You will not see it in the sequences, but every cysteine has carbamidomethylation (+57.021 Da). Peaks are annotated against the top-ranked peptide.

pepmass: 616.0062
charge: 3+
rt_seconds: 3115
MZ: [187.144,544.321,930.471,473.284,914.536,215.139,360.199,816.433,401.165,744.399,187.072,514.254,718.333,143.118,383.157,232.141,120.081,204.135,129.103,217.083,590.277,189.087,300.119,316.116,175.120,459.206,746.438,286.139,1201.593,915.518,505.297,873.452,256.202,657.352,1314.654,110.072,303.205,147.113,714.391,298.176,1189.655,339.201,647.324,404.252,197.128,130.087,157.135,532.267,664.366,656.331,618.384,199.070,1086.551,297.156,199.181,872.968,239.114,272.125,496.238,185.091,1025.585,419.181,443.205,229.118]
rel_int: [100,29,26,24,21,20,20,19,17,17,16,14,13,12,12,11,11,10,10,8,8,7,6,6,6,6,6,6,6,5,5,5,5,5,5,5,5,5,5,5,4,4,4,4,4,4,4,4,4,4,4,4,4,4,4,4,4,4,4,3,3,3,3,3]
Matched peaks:
ion	m/z
H immonium	110.072
F immonium	120.081
y1-H2O	129.103
y1-NH3	130.087
y1	147.113
a2	187.144
b2-H2O	197.128
y2	204.135
b2	215.139
int QPA	297.156
y3	303.205
y4	404.252
int GFTH	443.205
y5	505.297
y6	618.384
y13^2+	714.391
y7	746.438
y15^2+	816.433
y16^2+	872.968
y9	914.536
y11	1189.655
Possible peptides:
#1 TLGFTHFQPAQLTTVGK	0.99
Mods: none
Molecular formula: C85H132N22O24
Monoisotopic mass: 1844.9785 Da
Mass error: +9.9 ppm
Backbone bonds with an ion: 12 of 16
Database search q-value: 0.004
Observed mass: 1844.997 Da
Cleavage: one end was not made by the enzyme

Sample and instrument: The sample was taken from Homo sapiens. The digest was prepared with trypsin. MS2 spectra: HCD, acquired on Q Exactive.